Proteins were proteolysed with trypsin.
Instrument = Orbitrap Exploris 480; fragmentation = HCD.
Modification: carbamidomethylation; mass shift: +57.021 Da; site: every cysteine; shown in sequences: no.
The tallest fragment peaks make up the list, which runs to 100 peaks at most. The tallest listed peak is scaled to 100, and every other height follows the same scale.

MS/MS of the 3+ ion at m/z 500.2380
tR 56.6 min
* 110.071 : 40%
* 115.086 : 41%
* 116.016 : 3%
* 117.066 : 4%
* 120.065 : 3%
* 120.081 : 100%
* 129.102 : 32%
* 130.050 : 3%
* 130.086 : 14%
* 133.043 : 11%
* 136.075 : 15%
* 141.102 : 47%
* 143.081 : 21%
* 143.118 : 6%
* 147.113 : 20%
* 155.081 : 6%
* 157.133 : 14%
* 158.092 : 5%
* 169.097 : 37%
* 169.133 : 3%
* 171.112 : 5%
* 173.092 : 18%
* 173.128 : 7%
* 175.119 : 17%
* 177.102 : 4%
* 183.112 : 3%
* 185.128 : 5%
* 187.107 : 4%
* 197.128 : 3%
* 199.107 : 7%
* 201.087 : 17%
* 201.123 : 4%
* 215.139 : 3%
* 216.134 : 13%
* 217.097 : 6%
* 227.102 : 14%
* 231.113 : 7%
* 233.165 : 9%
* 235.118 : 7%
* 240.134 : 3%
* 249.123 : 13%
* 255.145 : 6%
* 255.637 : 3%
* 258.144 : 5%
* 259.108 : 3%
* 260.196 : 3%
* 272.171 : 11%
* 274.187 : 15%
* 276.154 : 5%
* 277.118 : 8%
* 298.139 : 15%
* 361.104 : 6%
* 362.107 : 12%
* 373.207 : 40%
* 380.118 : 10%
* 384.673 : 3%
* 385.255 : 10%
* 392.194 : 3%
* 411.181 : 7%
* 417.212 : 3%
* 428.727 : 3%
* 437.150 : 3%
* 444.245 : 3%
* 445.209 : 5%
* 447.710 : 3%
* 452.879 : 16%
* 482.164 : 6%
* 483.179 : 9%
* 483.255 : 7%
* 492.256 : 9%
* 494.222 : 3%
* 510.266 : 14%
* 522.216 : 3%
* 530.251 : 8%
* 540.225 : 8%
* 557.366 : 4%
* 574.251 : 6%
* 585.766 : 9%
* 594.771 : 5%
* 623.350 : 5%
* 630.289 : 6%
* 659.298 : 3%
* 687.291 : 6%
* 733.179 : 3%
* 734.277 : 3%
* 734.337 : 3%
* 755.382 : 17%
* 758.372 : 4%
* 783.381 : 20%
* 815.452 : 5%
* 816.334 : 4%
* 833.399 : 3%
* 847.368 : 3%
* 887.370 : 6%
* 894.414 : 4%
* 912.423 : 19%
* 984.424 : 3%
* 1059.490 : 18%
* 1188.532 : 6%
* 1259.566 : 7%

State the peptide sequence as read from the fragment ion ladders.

Precursor record: m/z 500.2380 | charge 3+ | neutral mass 1497.692 Da.

The y ladder begins at 19.018 (water plus a proton) and is read from the C-terminus:
y1 147.113: +128.095 = K
y2 276.154: +129.041 = E
y3 373.207: +97.053 = P
y4 510.266: +137.059 = H
y5 623.350: +113.084 = L/I
y6 783.381: +160.031 = C(+57.02)
y7 912.423: +129.042 = E
y8 1059.490: +147.067 = F
y9 1188.532: +129.042 = E
y10 1259.566: +71.034 = A
Difference between MH+ and the last y ion: 239.13 = a gap that this step does not resolve

Start at 1.007 (a proton) and follow the b series from the N-terminus:
b2 143.081: +142.074 = a mass that would fit A + A
b3 240.134: +97.053 = P

What the steps support is (142.074 Da)PAEFECLHPEK; they leave the rest open. Each L may be isoleucine.

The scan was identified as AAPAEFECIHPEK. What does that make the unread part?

- AA: calculated 142.074, observed 142.074
The peptide's calculated mass is 1497.692 Da.

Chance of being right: 0.99
Peak annotations:
immonium H	110.071
a2	115.086
immonium F	120.081
y1-H2O	129.102
y1-NH3	130.086
immonium C(cam)	133.043
internal AP-CO	141.102
b2	143.081
y1	147.113
internal AP	169.097
internal AE-CO	173.092
y3(2+)	187.107
internal PE-CO	199.107
internal AE	201.087
internal PE	227.102
internal HP	235.118
b3	240.134
internal EF-CO	249.123
y4(2+)	255.637
y2-H2O	258.144
internal EF-H2O	259.108
y2	276.154
internal EF	277.118
internal PAE	298.139
y3	373.207
y6(2+)	392.194
internal CIH	411.181
internal FEC	437.150
internal PAEF	445.209
y7-H2O(2+)	447.710
y11(3+)	452.879
y4-H2O	492.256
y4	510.266
y8(2+)	530.251
internal ECIH	540.225
internal PAEFE	574.251
y9-H2O(2+)	585.766
y9(2+)	594.771
y5	623.350
y10(2+)	630.289
internal PAEFEC	734.277
y6	783.381
y7-H2O	894.414
y7	912.423
y8	1059.490
y9	1188.532
y10	1259.566